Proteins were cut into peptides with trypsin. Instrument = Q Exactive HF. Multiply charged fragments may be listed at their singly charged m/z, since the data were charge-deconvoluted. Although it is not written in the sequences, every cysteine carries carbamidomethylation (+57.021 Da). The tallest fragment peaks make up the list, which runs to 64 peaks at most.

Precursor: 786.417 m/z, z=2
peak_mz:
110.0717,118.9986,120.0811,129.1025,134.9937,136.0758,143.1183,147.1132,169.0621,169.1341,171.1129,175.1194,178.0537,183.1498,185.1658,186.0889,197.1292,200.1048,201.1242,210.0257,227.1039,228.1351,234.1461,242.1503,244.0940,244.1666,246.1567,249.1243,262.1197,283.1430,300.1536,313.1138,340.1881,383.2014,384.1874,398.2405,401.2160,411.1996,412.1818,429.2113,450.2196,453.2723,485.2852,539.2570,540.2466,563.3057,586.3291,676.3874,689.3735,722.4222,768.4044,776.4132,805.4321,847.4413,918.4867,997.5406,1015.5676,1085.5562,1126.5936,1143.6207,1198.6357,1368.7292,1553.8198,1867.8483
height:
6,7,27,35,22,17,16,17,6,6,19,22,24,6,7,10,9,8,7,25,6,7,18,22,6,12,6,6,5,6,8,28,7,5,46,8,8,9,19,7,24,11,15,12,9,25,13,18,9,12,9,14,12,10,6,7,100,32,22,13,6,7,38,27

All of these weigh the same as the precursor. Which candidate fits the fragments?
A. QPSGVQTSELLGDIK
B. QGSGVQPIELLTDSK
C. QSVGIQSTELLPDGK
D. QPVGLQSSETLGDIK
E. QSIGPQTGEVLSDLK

Answer: B
Matching b and y ions: 1 for A, 10 for B, 1 for C, 1 for D and 1 for E.

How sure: very strong, 99%
Ion assignments:
129.10	y1-H2O
147.11	y1
169.06	b2-NH3
186.09	b2
234.15	y2
313.11	b4-NH3
340.19	internal-PIE
401.22	a5
411.20	b5-H2O
412.18	b5-NH3
429.21	b5
450.22	y4
453.27	internal-PIEL
539.26	b6-H2O
540.25	b6-NH3
563.31	y5
676.39	y6
805.43	y7
1015.57	y9
1126.59	y10-NH3
1143.62	y10
1368.73	y13-H2O